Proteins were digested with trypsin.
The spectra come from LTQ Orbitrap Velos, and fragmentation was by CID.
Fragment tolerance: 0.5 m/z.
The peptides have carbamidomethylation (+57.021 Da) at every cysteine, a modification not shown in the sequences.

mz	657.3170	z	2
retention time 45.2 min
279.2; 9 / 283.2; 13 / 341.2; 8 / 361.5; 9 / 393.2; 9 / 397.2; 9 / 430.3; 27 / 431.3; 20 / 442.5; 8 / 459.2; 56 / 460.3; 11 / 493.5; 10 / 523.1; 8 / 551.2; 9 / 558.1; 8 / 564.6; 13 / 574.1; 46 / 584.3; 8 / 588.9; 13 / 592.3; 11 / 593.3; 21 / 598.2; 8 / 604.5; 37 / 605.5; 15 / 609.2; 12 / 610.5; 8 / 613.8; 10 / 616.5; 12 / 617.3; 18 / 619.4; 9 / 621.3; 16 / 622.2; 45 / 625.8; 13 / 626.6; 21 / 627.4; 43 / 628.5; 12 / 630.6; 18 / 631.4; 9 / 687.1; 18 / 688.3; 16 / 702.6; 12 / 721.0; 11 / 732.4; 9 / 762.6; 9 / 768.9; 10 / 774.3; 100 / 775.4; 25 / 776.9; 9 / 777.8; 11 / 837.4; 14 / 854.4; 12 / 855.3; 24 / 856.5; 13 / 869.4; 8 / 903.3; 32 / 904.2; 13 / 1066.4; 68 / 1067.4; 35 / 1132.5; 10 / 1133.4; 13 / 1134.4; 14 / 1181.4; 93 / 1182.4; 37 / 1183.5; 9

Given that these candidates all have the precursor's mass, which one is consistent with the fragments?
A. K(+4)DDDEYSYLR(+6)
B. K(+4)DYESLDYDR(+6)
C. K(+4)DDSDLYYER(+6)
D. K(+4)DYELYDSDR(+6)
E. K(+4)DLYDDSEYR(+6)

B. Tally of matched b and y ions: 3 for A, 10 for B, 4 for C, 5 for D and 4 for E.

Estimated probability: 0.99
Fragment matches: b3-H2O (393.2); y3 (459.2); y3 isotope (460.3); b4-NH3 (523.1); b9-H2O²⁺ (558.1); y4 (574.1); b5-H2O (609.2); b5 (627.4); b5 isotope (628.5); y5 (687.1); y6 (774.3); y6 isotope (775.4); b7 (855.3); b7 isotope (856.5); y7 (903.3); y7 isotope (904.2); y8 (1066.4); y8 isotope (1067.4); b9 (1133.4); y9 (1181.4); y9 isotope (1182.4)